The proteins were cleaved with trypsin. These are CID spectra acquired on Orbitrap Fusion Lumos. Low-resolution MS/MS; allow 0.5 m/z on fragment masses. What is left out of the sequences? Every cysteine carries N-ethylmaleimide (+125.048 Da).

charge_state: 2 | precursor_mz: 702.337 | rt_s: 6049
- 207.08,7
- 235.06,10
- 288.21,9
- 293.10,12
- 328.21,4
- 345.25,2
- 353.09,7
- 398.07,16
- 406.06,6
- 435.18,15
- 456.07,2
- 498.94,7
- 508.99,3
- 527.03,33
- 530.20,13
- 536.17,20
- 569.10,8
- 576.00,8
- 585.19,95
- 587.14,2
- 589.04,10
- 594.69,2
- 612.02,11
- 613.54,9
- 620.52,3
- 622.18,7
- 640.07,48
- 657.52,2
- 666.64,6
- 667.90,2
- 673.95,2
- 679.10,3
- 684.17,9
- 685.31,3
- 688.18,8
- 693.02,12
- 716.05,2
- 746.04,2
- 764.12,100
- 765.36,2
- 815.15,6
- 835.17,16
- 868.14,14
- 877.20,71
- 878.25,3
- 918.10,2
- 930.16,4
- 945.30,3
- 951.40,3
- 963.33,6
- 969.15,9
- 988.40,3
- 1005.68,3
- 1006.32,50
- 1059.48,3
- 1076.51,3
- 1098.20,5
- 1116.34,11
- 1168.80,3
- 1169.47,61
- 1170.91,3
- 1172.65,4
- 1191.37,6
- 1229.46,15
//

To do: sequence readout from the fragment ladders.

The precursor has m/z 702.337 and charge 2+, which gives a neutral mass of 1402.659 Da.

y ions: C-terminus first, starting mass water plus a proton (19.018):
y2 288.21: +269.19 = a gap that may be L/I + R (this step gives no order)
y3 435.18: +146.97 = F
y4 536.17: +100.99 = T
y5 764.12: +227.95 = C(+125.05)
y6 877.20: +113.08 = L/I
y7 1006.32: +129.12 = E
y8 1169.47: +163.15 = Y
Gap from the last y ion to MH+: 234.20 = a gap that may be A + Y, or F + S, or H + P, or M(+15.99) + S (this step gives no order)

b fragments, read from the N-terminus, starting with one proton (1.007):
b2 235.06: +234.05 = a gap that may be A + Y, or F + S, or H + P, or M(+15.99) + S (this step gives no order)
b3 398.07: +163.01 = Y
b4 527.03: +128.96 = E
b5 640.07: +113.04 = L/I
b6 868.14: +228.07 = C(+125.05)
b7 969.15: +101.01 = T
b8 1116.34: +147.19 = F
b9 1229.46: +113.12 = L/I
From the last b ion to the whole peptide (MH+, less water): 156.20 = R

Partial sequence: [234.05]YELCTFLR. Leu and Ile weigh the same, so both are written L.

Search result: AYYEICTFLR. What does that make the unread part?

234.05 = AY (calculated 234.100)
The whole peptide comes to 1402.659 Da, against 1402.659 measured.

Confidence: near certain
Peak assignments: y2 = 288.21 | y3 = 435.18 | y4 = 536.17 | y5 = 764.12 | y6 = 877.20 | y7 = 1006.32 | y8 = 1169.47 | y8++ = 585.19 | y9++ = 666.64 | b2 = 235.06 | b3 = 398.07 | b4 = 527.03 | b5 = 640.07 | b6 = 868.14 | b7 = 969.15 | b8 = 1116.34 | b9 = 1229.46 | y7-H2O = 988.40 | b4-H2O = 508.99 | b5-H2O = 622.18 | b8-H2O = 1098.20 | a2 = 207.08 | a4 = 498.94 | precursor-H2O++ = 693.02 | y6 isotope = 878.25